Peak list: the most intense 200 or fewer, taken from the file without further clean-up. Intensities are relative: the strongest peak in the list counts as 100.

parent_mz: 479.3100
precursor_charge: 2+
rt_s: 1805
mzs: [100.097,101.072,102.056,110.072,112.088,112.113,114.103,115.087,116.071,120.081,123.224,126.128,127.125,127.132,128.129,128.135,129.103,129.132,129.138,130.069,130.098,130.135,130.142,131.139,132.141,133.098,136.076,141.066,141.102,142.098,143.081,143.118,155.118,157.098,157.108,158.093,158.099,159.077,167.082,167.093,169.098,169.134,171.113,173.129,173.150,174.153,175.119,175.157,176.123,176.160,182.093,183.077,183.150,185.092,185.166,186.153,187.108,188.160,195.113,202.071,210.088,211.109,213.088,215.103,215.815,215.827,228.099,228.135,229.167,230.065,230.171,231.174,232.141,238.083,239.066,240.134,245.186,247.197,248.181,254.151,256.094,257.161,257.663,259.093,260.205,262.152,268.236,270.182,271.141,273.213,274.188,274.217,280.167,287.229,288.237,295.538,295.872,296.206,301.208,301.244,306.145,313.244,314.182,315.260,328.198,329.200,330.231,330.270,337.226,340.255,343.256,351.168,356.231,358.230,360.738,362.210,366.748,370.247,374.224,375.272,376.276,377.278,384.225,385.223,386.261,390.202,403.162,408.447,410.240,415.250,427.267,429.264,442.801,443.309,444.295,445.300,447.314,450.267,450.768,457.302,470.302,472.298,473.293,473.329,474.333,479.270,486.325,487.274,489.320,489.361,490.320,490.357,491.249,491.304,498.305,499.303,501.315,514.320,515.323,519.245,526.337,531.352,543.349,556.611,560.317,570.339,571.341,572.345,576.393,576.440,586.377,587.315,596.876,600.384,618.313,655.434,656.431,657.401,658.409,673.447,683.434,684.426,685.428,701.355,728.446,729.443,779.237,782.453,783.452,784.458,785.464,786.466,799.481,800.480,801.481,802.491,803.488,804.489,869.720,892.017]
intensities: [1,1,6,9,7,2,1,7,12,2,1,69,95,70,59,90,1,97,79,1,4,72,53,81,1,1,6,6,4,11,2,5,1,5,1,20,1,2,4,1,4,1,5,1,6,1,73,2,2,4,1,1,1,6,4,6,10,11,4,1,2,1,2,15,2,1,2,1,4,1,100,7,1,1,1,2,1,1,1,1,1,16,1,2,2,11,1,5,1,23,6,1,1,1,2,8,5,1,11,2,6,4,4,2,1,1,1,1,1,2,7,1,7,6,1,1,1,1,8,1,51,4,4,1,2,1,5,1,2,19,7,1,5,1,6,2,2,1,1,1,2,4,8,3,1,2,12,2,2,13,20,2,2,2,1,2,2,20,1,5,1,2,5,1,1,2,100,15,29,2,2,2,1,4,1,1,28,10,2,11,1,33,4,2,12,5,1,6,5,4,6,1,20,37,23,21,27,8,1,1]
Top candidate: [TMT6plex]-AGGVGLVR (almost certain, 99%)
Chemical formula: C39[13C]4H77N12[15N]O11 | Calculated monoisotopic mass: 956.5970 Da | Error: +8.8 ppm | Matched intensity: 66% | Backbone bonds with an ion: 7 of 7 | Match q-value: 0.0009 | From protein: UPF0598 protein C8orf82 homolog (Q8VE95) | Location: 164-171 | Protein's organism: Mus musculus | Measured neutral mass: 956.605 Da | Stretches of unproven order: none
Marked peaks: 112.09 immonium R-NH3, 126.13 tag reporter, 127.13 tag reporter, 127.13 tag reporter, 128.13 tag reporter, 128.14 tag reporter, 129.13 tag reporter, 129.14 tag reporter, 130.14 tag reporter, 130.14 tag reporter, 131.14 tag reporter, 132.14 tag reporter isotope, 157.11 y1-H2O+, 158.09 y1-NH3+, 175.12 y1+, 176.12 y1+ isotope, 230.17 tag ion, 231.17 tag ion isotope, 257.16 y2-NH3+, 270.18 internal VGL, 271.14 internal GGVG, 273.21 a1+, 274.19 y2+, 274.22 a1+ isotope, 301.21 b1+, 330.23 a2+, 358.23 b2+, 370.25 y3-NH3+, 415.25 b3+, 427.27 y4-NH3+, 444.30 y4+, 445.30 y4+ isotope, 470.30 precursor-H2O++, 486.33 a4+, 514.32 b4+, 515.32 b4+ isotope, 526.34 y5-NH3+, 543.35 a5+, 571.34 b5+, 572.35 b5+ isotope, 600.38 y6+, 656.43 a6+, 657.40 y7+, 658.41 y7+ isotope, 684.43 b6+, 685.43 b6+ isotope

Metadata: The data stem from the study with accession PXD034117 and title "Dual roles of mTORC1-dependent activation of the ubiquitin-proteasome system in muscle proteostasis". Species of origin: Mus musculus. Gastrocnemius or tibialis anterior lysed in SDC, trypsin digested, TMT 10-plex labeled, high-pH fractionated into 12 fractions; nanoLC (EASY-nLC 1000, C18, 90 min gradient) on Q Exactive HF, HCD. Recorded for this sample: material: skeletal muscle. The digest was prepared with trypsin. MS instrument: Q Exactive HF.